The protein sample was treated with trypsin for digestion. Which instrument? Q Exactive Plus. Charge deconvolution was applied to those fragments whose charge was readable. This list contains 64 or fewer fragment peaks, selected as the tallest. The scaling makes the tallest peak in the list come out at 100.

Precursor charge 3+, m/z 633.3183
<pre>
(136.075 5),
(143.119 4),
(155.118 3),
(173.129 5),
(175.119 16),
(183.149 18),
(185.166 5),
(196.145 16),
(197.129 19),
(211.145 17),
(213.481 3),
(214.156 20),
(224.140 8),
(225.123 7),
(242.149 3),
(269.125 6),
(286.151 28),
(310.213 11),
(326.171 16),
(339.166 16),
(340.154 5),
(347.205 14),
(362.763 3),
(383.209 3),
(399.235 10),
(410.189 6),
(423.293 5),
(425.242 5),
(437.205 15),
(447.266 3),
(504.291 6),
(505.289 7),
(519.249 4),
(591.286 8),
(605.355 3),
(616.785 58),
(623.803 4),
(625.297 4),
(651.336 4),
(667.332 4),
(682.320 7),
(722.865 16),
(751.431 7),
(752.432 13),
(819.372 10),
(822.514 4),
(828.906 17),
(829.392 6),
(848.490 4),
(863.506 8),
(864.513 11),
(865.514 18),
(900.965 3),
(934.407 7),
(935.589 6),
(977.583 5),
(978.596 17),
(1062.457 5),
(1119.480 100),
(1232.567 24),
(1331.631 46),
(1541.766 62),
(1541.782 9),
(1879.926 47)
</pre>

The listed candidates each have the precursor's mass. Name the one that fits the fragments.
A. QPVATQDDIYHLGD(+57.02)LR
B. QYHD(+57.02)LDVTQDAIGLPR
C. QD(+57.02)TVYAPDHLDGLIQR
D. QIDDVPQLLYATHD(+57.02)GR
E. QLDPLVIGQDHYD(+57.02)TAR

The peptide is QLDPLVIGQDHYD(+57.02)TAR (E). Match counts for b and y ions: 1 for A, 1 for B, 1 for C, 4 for D and 16 for E.

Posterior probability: 85%
Runners-up: QLDPLVIGQDH(+57.02)YDTAR (confidence 5%)
What each peak is (first sequence): immonium Y = 136.075, y1 = 175.119, int. PL-CO = 183.149, int. PL = 211.145, a2 = 214.156, b2-H2O = 224.140, b2-NH3 = 225.123, b2 = 242.149, int. PLV = 310.213, int. LDP = 326.171, b3-H2O = 339.166, b3-NH3 = 340.154, y3 = 347.205, y6++ = 410.189, int. PLVI = 423.293, int. DPLV = 425.242, b4-NH3 = 437.205, y4 = 519.249, y10++ = 616.785, y5 = 682.320, y12++ = 722.865, y6 = 819.372, y14++ = 828.906, y7 = 934.407, y8 = 1062.457, y9 = 1119.480, y10 = 1232.567, y11 = 1331.631, y13 = 1541.766